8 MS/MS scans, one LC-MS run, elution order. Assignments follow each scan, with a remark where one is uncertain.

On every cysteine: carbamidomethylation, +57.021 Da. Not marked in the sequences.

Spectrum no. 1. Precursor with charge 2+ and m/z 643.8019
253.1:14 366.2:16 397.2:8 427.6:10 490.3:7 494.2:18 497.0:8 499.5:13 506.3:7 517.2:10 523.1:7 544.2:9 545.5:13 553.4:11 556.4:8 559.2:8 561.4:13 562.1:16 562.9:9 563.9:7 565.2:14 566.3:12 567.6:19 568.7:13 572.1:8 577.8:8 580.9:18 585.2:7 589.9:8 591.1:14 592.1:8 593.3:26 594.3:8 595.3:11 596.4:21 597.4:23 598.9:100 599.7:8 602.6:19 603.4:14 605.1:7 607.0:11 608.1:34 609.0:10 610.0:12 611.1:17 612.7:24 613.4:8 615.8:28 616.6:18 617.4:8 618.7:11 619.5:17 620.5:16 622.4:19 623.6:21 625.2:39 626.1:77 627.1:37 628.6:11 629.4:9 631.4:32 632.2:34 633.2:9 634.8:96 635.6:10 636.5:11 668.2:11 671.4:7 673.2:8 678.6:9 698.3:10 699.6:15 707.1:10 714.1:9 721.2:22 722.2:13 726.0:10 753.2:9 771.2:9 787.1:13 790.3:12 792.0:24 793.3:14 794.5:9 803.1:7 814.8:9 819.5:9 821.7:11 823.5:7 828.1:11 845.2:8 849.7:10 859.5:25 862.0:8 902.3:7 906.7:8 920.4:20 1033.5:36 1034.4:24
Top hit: TFEDDLAQLYA as its M+1 isotope (secure, 99%)
PTMs: none
Explained intensity: 16%
Bonds covered: 6 of 10
Neutral mass: 1285.589 Da (M+1 peak)
Explained peaks: 253.1 = y2, 366.2 = y3, 494.2 = y4, 565.2 = y5, 608.1 = b5, 609.0 = b5 13C, 721.2 = b6, 722.2 = b6 13C, 793.3 = y7, 794.5 = y7 13C, 902.3 = b8-H2O, 920.4 = b8, 1033.5 = b9, 1034.4 = b9 13C

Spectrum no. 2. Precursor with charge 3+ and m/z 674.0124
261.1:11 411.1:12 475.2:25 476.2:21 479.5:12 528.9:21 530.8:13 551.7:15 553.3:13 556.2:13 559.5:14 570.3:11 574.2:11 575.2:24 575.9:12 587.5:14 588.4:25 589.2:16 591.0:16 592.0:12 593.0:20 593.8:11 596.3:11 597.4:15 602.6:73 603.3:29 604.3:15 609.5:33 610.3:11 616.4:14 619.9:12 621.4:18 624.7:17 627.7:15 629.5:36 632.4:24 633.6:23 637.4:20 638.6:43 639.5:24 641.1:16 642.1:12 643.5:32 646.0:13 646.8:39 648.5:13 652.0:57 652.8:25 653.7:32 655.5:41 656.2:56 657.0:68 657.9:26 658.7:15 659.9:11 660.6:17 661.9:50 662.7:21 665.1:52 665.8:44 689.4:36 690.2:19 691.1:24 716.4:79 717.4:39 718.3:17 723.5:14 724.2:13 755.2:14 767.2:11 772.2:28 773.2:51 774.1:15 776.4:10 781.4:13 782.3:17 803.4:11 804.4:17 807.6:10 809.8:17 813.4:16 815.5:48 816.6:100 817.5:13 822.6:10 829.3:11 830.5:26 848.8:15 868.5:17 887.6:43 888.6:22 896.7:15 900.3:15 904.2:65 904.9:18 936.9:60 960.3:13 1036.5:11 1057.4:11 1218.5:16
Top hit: VLPYDQLMQELDVSNVR as its M+1 isotope (probable, 90%)
PTMs: none
Explained intensity: 24%
Bonds covered: 7 of 16
Neutral mass: 2019.015 Da (M+1 peak)
Explained peaks: 475.2 = y4, 574.2 = y5, 588.4 = b5, 609.5 = b10^2, 657.0 = b11-H2O^2, 665.8 = b11^2, 689.4 = y6, 690.2 = y6 13C, 716.4 = b6 or y12^2, 723.5 = b12^2, 773.2 = b13^2, 816.6 = b14^2, 904.2 = y15^2

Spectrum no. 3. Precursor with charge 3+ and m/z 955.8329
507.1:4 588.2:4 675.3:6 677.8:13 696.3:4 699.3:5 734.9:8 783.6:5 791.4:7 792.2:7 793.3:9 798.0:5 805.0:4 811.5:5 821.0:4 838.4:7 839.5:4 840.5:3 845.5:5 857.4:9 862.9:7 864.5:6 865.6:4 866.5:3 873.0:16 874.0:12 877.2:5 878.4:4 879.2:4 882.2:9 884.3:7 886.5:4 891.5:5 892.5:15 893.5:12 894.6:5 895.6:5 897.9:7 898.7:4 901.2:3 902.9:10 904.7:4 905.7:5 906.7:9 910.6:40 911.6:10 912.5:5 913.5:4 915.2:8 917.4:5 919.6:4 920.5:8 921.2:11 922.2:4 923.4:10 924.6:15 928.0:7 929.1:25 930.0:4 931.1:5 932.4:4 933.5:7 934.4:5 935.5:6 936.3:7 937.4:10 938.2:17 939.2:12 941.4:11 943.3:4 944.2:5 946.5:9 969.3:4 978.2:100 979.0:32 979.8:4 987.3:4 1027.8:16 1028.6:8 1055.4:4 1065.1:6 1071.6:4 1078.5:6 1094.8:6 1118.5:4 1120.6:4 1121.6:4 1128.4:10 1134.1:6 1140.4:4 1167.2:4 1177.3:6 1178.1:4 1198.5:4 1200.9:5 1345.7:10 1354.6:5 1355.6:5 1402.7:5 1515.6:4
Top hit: TLPTVEGLVPIYINPYSGQFSGENIR as its M+1 isotope (probable, 90%)
PTMs: none
Explained intensity: 33%
Bonds covered: 9 of 25
Neutral mass: 2864.477 Da (M+1 peak)
Explained peaks: 588.2 = y5, 675.3 = y6, 677.8 = y12^2, 734.9 = y13^2, 791.4 = y14^2, 793.3 = b8-H2O, 811.5 = b8, 873.0 = y15^2, 892.5 = b9-H2O, 910.6 = b9, 911.6 = b9 13C, 978.2 = y17^2, 1027.8 = y18^2, 1120.6 = b11, 1345.7 = b25^2, 1354.6 = y12, 1355.6 = y12 13C

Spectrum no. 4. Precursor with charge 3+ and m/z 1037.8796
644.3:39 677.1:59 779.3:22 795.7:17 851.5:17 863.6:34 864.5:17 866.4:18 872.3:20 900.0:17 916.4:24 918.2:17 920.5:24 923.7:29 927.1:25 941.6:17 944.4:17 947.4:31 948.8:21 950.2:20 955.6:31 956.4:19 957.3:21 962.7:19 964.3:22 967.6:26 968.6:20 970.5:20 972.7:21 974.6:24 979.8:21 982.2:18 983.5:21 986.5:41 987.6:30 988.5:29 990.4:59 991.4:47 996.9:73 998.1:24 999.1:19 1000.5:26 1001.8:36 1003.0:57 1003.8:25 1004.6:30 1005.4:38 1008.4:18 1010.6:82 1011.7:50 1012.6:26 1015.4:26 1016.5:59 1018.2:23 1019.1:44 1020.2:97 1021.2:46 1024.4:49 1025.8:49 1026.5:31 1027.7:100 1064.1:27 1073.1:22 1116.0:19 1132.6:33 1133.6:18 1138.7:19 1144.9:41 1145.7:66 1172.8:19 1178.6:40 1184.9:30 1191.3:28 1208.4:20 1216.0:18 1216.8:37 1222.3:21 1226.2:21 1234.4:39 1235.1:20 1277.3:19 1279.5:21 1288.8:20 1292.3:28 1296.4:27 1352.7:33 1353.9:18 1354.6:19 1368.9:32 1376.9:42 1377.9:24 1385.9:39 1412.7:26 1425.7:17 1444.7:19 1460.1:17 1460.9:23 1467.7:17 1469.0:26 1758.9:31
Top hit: LDVVELVIHNPGVEEDPACGPLIDAVAIR as its M+1 isotope (favoured, 80%) / LDVVELVIHN(deam)PGVEEDPACGPLIDAVAIR (outside chance, 10%)
A deamidated peptide is hard to tell from a heavier isotope of the unmodified one.
Neutral mass: 3110.617 Da (M+1 peak)
Explained peaks, assuming the first: 644.3 = y6, 677.1 = y13^2, 863.6 = y16^2, 941.6 = y18^2, 964.3 = b18^2, 967.6 = y9, 968.6 = y9 13C, 990.4 = y19^2, 1024.4 = y10, 1132.6 = b10, 1133.6 = b10 13C, 1234.4 = b23^2, 1352.7 = y13, 1353.9 = y13 13C, 1376.9 = b26^2, 1385.9 = b13, 1467.7 = y14, 1469.0 = b28^2, 1758.9 = b16

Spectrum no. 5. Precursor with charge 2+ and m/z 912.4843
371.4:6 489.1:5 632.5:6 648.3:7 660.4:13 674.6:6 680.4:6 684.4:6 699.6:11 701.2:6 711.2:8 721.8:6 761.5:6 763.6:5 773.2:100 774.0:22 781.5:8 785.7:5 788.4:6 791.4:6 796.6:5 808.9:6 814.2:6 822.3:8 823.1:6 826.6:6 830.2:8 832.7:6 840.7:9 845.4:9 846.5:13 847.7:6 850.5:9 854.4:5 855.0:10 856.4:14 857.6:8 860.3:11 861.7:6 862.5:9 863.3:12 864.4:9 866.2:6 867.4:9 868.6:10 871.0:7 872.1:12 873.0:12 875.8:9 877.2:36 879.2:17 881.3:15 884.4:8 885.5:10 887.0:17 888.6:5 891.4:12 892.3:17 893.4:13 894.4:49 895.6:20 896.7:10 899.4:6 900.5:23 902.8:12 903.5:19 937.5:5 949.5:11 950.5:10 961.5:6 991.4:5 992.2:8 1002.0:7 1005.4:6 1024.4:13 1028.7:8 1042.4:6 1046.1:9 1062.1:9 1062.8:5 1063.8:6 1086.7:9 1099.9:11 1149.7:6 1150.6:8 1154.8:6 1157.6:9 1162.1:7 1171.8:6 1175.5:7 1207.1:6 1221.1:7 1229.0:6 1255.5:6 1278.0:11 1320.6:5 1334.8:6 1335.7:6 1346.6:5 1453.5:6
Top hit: DYPIGQSLSTLGLSLMK as its M+1 isotope (secure, 99%)
PTMs: none
Explained intensity: 19%
Bonds covered: 6 of 16
Neutral mass: 1822.954 Da (M+1 peak)
Explained peaks: 648.3 = y6, 773.2 = y15^2, 856.4 = b8-H2O, 862.5 = y8, 902.8 = precursor-H2O^2, 949.5 = y9, 961.5 = b9, 1149.7 = y11, 1157.6 = b11-H2O, 1175.5 = b11, 1334.8 = y13, 1335.7 = y13 13C

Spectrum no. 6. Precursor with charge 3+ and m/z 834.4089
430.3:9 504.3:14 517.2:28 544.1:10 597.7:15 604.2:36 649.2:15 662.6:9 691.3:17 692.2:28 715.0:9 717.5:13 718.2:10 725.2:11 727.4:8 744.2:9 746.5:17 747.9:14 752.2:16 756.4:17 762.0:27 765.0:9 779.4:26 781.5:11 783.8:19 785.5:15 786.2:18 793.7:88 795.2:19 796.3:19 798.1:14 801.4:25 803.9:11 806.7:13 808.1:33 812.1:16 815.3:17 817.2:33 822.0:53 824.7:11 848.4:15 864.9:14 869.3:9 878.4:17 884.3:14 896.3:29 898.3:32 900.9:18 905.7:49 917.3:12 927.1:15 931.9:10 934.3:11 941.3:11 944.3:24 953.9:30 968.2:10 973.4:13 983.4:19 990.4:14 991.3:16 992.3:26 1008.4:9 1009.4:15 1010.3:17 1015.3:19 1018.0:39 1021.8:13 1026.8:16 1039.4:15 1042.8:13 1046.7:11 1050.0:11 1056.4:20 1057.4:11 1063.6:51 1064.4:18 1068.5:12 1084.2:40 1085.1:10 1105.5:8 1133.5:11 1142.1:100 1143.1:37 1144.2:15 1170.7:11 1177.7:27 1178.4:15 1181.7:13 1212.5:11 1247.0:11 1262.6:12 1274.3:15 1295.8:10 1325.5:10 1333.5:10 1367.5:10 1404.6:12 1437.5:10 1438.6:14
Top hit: FSSCLEATLSDLLGDEASSSLVAK as its M+1 isotope (secure, 99%)
PTMs: only the fixed ones
Explained intensity: 22%
Bonds covered: 11 of 23
Neutral mass: 2500.205 Da (M+1 peak)
Explained peaks: 430.3 = y4, 517.2 = y5, 604.2 = y6, 691.3 = y7, 746.5 = y15^2, 747.9 = b14^2, 795.2 = b7, 896.3 = b8, 905.7 = b17^2, 991.3 = b9-H2O, 1009.4 = b9, 1063.6 = y11, 1142.1 = b22^2, 1404.6 = y14, 1437.5 = b13

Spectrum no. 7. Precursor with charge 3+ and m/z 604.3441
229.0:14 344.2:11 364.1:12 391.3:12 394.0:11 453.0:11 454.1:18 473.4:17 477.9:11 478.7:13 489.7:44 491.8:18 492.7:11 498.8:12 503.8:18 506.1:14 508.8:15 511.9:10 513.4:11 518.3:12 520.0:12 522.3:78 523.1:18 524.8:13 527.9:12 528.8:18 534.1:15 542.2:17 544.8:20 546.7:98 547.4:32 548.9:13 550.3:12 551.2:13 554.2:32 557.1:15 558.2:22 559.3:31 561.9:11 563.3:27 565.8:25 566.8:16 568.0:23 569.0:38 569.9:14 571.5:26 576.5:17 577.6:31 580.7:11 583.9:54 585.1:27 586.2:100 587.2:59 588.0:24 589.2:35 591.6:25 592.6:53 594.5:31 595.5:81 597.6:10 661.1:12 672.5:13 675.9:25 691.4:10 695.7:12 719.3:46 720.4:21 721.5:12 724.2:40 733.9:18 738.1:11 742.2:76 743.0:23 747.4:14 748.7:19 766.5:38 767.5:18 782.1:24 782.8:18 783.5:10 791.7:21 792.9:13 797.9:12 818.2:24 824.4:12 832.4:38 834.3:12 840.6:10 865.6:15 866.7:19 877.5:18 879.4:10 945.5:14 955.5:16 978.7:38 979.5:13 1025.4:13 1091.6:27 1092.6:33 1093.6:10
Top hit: LDVPIDLVLLLNQCGK as its M+1 isotope (favoured, 80%) / LNVPIDLTLLLNQCGK (outside chance, 20%)
More than one peptide fits the precursor and some of the fragments.
Neutral mass: 1810.010 Da (M+1 peak)
Explained peaks, assuming the first: 229.0 = b2, 364.1 = y3, 473.4 = y8^2, 489.7 = b9^2, 546.7 = b10^2, 719.3 = y6, 720.4 = y6 13C, 724.2 = b13^2, 742.2 = y13^2, 766.5 = b7, 767.5 = b7 13C, 791.7 = y14^2, 832.4 = y7, 865.6 = b8, 945.5 = y8, 978.7 = b9, 979.5 = b9 13C, 1091.6 = b10

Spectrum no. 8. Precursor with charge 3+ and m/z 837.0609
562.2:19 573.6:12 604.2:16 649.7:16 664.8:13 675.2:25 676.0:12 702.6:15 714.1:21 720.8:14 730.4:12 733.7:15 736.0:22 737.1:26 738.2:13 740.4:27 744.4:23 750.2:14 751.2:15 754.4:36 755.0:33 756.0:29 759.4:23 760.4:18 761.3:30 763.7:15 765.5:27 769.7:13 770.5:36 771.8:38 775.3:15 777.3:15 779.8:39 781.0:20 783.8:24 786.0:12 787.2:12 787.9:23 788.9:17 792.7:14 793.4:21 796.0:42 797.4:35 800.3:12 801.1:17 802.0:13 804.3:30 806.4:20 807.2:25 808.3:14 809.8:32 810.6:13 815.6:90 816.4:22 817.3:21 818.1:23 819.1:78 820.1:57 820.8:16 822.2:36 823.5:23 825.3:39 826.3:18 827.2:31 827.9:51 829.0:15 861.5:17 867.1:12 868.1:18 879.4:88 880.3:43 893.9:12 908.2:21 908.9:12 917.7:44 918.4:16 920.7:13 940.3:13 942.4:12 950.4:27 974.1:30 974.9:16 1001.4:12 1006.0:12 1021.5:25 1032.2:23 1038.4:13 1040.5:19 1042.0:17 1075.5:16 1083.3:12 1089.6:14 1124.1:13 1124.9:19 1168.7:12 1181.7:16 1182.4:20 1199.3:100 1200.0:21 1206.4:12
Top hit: RDYADLTAYFAEAAAGFLNDADK as its M+1 isotope (probable, 90%)
PTMs: none
Explained intensity: 22%
Bonds covered: 8 of 22
Neutral mass: 2508.161 Da (M+1 peak)
Explained peaks: 562.2 = y5, 675.2 = y6, 676.0 = y6 13C, 744.4 = b13^2, 779.8 = b14^2, 815.6 = b15^2, 822.2 = y7, 879.4 = y8, 880.3 = y8 13C, 917.7 = b17^2, 950.4 = y9, 974.1 = b18^2, 1021.5 = y10, 1124.1 = b21^2, 1181.7 = b22^2

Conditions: The proteins had been digested by trypsin. These are CID spectra. Low-resolution MS/MS; allow 0.5 m/z on fragment masses.